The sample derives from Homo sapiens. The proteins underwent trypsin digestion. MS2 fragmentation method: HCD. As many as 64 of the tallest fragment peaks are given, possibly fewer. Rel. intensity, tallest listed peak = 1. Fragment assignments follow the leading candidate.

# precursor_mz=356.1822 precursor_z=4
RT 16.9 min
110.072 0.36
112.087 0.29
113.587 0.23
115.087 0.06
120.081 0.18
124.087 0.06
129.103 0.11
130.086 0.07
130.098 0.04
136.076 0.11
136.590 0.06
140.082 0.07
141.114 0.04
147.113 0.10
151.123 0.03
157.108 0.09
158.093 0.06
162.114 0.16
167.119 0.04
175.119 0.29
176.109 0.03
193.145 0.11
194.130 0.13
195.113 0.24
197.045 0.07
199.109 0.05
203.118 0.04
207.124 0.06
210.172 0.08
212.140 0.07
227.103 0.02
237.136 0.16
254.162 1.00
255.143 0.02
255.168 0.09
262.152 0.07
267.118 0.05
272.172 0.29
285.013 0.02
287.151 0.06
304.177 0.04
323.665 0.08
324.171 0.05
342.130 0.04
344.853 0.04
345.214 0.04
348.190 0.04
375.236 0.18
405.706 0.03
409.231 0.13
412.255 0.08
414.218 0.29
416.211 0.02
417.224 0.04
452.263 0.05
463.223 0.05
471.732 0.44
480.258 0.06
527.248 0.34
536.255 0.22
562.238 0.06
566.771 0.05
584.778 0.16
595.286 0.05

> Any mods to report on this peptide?
No, nothing to report.

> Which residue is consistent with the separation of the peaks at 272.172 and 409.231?
Subtraction gives 137.059, which matches the residue mass of histidine (H) (137.059).

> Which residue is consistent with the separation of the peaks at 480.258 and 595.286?
Delta = 115.028; match: aspartate (D) (residue mass 115.027).

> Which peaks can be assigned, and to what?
[(175.119, "y1"), (272.172, "y2"), (136.590, "y2^2"), (409.231, "y3"), (414.218, "y6^2"), (471.732, "y7^2"), (536.255, "y8^2"), (584.778, "y9^2"), (254.162, "b2"), (176.109, "b3^2"), (480.258, "b4"), (595.286, "b5"), (157.108, "y1-18"), (158.093, "y1-17"), (255.143, "y2-17"), (348.190, "y5-17^2"), (405.706, "y6-17^2"), (527.248, "y8-18^2"), (237.136, "b2-17"), (566.771, "b9-18^2"), (452.263, "a4"), (167.119, "int(PP-28)"), (195.113, "int(PP)"), (199.109, "int(PE-28)"), (227.103, "int(PE)"), (304.177, "int(FR)"), (342.130, "int(PED)"), (110.072, "Imm-H"), (112.087, "Imm-R-17"), (120.081, "Imm-F")]

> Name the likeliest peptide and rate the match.
RPPEDDFRHPR, probability 99%

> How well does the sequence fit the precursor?
The m/z should be 356.1813 in theory, so the error is +2.6 ppm.

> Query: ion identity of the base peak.
What appears at m/z 254.162 is b2, namely the first 2 residues (RP), charge 1+.